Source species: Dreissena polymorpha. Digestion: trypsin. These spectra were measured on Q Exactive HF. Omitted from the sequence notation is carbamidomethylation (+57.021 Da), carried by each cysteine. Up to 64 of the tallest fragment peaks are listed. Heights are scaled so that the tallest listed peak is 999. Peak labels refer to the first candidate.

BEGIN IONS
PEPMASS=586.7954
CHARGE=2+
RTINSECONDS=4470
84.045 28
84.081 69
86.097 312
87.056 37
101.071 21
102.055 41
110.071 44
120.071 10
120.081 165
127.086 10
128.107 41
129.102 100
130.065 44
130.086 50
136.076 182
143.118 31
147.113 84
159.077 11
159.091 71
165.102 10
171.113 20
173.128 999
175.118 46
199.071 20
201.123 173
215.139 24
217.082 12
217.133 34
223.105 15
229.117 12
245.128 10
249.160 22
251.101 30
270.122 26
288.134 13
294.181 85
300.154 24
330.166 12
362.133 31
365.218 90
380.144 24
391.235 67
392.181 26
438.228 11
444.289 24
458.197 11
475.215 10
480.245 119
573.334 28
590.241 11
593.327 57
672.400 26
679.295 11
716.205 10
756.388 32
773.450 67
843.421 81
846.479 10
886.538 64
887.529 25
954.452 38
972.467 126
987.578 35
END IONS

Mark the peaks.
mz,ion
147.113,y1
294.181,y2
365.218,y3
480.245,y4
593.327,y5
756.388,y6
843.421,y7
972.467,y8
201.123,b2
330.166,b3
129.102,y1-H2O
130.086,y1-NH3
954.452,y8-H2O
173.128,a2
199.071,int(ES-H2O)
217.082,int(ES)
223.105,int(SY-CO)
229.117,int(ID)
251.101,int(SY)
300.154,int(IDA)
362.133,int(ESY-H2O)
380.144,int(ESY)
392.181,int(YID)
84.045,imm(E-H2O)
84.081,imm(K-NH3)
86.097,imm(L/I)
102.055,imm(E)
120.081,imm(F)
136.076,imm(Y)

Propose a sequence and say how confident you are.
SIESYIDAFK
Probability correct: 99%
Alternatives: -

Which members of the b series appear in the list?
b2 and b3.

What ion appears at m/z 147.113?
m/z 147.113 is labelled y1, which refers to the last residue (K), charge 1+.

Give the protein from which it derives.
Aspartate--tRNA ligase, cytoplasmic (DPMN_074193, A0A9D3YEV3), residues 476 to 485.